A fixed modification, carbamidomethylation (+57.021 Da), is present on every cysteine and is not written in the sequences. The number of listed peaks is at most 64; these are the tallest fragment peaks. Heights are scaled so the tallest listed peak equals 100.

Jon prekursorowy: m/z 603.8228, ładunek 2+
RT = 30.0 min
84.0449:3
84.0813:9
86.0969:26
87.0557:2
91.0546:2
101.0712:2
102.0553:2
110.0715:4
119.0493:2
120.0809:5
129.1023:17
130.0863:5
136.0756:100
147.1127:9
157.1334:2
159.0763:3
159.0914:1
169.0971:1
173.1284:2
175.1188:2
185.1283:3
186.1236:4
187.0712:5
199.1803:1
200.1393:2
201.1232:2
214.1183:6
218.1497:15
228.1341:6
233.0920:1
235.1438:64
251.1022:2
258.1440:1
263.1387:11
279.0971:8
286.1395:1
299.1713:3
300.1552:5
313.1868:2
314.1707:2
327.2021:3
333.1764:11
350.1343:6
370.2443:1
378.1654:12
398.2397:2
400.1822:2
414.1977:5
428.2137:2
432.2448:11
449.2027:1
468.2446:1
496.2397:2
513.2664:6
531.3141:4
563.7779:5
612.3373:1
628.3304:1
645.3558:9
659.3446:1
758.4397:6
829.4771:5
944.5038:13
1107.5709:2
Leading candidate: VYDALNVVDAK [0.99]
Formula: C54H87N13O18 | Theoretical neutral mass: 1205.6292 Da | Error: +1.5 ppm | Bond coverage: 10 of 10 | Precursor neutral mass: 1205.631 Da | Order taken from the database: none
Peak annotations:
Imm-K-NH3: 84.0813
Imm-L/I: 86.0969
Imm-N: 87.0557
y1-H2O: 129.1023
y1-NH3: 130.0863
Imm-Y: 136.0756
y1: 147.1127
internal AL-CO: 157.1334
internal DA-CO: 159.0763
internal AL: 185.1283
internal NV-CO: 186.1236
internal DA: 187.0712
y2-H2O: 200.1393
y2-NH3: 201.1232
internal NV: 214.1183
y2: 218.1497
internal LN: 228.1341
a2: 235.1438
internal YD-CO: 251.1022
b2: 263.1387
internal YD: 279.0971
internal VDA: 286.1395
internal ALN: 299.1713
internal DAL: 300.1552
internal NVV: 313.1868
internal VVD: 314.1707
internal LNV: 327.2021
y3: 333.1764
internal YDA: 350.1343
b3: 378.1654
internal ALNV: 398.2397
internal DALN: 414.1977
internal NVVD: 428.2137
y4: 432.2448
b4: 449.2027
y5: 531.3141
y6-NH3: 628.3304
y6: 645.3558
y7: 758.4397
y8: 829.4771
y9: 944.5038
y10: 1107.5709

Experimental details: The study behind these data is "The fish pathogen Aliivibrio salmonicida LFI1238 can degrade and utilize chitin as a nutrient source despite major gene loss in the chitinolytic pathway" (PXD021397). Species sampled: Aliivibrio salmonicida LFI1238. Sample details: strain: LFI1238; medium: minimal medium with 1% beta-chitin as sole carbon source; time: mid-exponential phase. Enzymatic digestion was performed using trypsin. Spectra were acquired by HCD fragmentation; the instrument was Q Exactive.